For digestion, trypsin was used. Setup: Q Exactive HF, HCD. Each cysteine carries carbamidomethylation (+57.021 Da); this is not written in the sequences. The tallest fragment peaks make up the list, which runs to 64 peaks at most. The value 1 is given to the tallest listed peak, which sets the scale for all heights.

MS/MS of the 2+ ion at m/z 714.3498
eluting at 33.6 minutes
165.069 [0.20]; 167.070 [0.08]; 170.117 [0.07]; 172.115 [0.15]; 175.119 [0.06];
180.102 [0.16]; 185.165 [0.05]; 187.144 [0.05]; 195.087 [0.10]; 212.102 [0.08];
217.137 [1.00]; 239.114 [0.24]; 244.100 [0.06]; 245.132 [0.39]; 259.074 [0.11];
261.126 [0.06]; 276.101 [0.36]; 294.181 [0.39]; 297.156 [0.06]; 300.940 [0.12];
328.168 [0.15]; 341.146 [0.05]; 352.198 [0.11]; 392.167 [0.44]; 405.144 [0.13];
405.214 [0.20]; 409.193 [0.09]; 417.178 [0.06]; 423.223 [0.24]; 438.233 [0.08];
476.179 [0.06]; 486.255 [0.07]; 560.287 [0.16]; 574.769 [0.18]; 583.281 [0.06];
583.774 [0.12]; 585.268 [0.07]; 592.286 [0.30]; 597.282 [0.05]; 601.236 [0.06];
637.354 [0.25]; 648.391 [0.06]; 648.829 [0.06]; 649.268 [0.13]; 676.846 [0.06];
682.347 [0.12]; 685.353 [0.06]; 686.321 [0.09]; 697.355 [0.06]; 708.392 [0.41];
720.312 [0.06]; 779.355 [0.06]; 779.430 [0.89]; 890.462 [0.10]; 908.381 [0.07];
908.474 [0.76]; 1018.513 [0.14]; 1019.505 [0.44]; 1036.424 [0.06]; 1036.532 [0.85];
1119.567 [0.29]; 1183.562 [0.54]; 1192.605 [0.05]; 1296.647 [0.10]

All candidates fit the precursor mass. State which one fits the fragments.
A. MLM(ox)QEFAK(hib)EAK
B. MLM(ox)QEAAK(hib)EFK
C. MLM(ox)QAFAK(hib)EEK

Answer B: MLM(ox)QEAAK(hib)EFK.

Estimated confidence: 90%
Peak identities: 217.137 a2; 779.430 y6; 1036.532 y8; 908.474 y7; 1183.562 y9; 392.167 b3; 1019.505 y8-NH3; 708.392 y5; 294.181 y2; 245.132 b2; 276.101 int. M(ox)Q; 592.286 y9++; 1119.567 y9-CH4SO; 637.354 y4; 423.223 y3; 405.214 y3-H2O; 560.287 y9-CH4SO++; 328.168 b3-CH4SO; 1018.513 y8-H2O; 649.268 b5; 405.144 int. M(ox)QE; 583.774 y9-NH3++; 682.347 precursor-CH4SO++; 1296.647 y10; 890.462 y7-H2O; 486.255 int. EAAK(hib); 585.268 b5-CH4SO; 261.126 int. LM(ox); 648.829 y10++; 476.179 int. M(ox)QEA; 583.281 y9-H2O++